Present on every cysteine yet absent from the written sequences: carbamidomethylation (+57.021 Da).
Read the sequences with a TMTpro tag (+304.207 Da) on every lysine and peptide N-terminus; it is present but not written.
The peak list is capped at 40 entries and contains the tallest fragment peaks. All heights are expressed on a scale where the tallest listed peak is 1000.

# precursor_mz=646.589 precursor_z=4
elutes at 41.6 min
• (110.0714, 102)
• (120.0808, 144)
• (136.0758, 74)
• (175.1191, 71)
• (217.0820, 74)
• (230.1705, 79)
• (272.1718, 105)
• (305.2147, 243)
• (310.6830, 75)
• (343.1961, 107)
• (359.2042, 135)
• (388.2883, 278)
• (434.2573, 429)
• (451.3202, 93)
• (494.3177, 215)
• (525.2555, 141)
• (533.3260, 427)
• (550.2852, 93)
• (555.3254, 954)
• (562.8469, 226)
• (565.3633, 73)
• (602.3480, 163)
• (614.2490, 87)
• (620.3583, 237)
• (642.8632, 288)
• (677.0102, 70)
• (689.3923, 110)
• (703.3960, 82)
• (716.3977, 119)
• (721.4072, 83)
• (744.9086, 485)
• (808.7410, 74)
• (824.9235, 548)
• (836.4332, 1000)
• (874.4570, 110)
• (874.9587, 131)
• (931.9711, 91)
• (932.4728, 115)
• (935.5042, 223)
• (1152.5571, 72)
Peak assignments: {"y1 +R": 175.1191, "y2 +P": 272.1718, "y3 +S": 359.2042, "y5 +PV": 555.3254, "y6²⁺ +K": 494.3177, "y7²⁺ +H": 562.8469, "y8²⁺ +C": 642.8632, "y9²⁺ +F": 716.3977, "y10²⁺ +G": 744.9086, "y11²⁺ +C": 824.9235, "y11³⁺": 550.2852, "y12²⁺ +V": 874.4570, "y13²⁺ +D": 931.9711, "b1 +E": 434.2573, "b2 +V": 533.3260, "b3 +S": 620.3583, "b4 +T": 721.4072, "b5 +D": 836.4332, "b6 +V": 935.5042, "b8 +CG": 1152.5571, "b12³⁺": 677.0102, "b3-H2O": 602.3480, "b4-H2O": 703.3960, "TD internal": 217.0820, "Imm-H": 110.0714, "Imm-F": 120.0808, "tag ion": 305.2147, "y12²⁺ 13C": 874.9587, "y13²⁺ 13C": 932.4728}
Proposed sequence: EVSTDVCGFCHKPVSPR
Confidence in the match: 0.99
Monoisotopic mass: 2582.3231 Da | Cleavages seen: 15 of 16 | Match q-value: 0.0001 | Protein's organism: Mus musculus | Precursor neutral mass: 2582.327 Da | Residues whose order the peaks leave open: P13-V14

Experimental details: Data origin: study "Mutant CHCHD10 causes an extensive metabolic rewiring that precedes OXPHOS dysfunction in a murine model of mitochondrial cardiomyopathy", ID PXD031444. The biological source of the sample is Mus musculus. Recorded for this sample: material: heart. Digested with trypsin. Fragmentation: HCD; instrument: Orbitrap Fusion Lumos.